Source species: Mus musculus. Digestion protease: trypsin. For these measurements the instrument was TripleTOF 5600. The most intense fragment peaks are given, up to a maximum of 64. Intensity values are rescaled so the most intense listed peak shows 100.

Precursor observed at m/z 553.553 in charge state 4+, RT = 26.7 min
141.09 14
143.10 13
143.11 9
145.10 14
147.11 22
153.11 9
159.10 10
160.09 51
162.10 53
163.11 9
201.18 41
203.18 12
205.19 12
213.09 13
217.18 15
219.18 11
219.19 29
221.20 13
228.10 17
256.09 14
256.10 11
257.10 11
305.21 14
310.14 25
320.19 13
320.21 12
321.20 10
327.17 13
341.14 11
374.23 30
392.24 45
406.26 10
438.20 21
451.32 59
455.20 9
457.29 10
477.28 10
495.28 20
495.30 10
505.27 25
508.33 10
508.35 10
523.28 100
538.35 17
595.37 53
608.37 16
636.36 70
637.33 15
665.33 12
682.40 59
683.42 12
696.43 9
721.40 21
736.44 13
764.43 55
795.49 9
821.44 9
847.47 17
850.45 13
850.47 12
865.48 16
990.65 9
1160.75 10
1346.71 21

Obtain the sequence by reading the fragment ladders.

A precursor at m/z 553.553 with charge 4+ means a neutral mass of 2210.183 Da.

y ladder, read from the C-terminal end, beginning with water plus a proton (19.018):
y1 451.32: +432.30 = K(+304.21)
y2 538.35: +87.03 = S
y3 595.37: +57.02 = G
y4 682.40: +87.03 = S
y5 795.49: +113.09 = L/I
y? 1346.71: +551.22 = residues left unassigned
From the final y ion to the full peptide (MH+): 864.48 = residues left unassigned

Reading the b ions from the N-terminus, with a proton (1.007) as the start:
b1 392.24: +391.23 = S with the terminal +304.21
b2 523.28: +131.04 = M
b3 636.36: +113.08 = L/I
b4 764.43: +128.07 = Q
b5 865.48: +101.05 = T

Sequence with mass gaps: [+304.2054]-SMLQT(551.22 Da)LSGSK[+304.2054]. Any L could be I.

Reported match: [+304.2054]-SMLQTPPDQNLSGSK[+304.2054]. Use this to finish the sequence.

Gap 551.22 -> PPDQN (551.234)
Whole peptide: calculated 2210.183 Da, measured 2210.183.

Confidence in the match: 0.99
Fragment ions:
213.09	internal-PD
341.14	internal-PDQ
392.24	b1
451.32	y1
495.28	a2
505.27	b2-H2O
523.28	b2
538.35	y2
595.37	y3
608.37	a3
636.36	b3
665.33	internal-PPDQNL
682.40	y4
764.43	b4
795.49	y5
847.47	b5-H2O
865.48	b5
1346.71	y10